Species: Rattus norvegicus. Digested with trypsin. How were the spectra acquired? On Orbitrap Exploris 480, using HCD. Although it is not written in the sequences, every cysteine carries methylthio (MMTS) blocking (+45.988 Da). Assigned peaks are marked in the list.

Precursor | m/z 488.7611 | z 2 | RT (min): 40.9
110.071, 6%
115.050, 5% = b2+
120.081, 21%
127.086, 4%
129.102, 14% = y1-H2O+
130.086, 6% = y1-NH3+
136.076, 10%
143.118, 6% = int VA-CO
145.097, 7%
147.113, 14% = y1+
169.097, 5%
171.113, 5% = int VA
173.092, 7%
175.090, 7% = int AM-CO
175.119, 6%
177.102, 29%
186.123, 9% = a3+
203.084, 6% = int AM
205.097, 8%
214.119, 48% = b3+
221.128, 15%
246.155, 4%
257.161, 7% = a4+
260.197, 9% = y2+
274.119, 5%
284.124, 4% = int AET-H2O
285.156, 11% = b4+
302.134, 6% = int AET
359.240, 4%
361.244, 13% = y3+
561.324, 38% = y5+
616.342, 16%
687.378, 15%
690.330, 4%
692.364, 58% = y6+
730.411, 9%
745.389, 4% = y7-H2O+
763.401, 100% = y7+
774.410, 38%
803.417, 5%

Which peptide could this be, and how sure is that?
GGVAMAETLK, probability 99%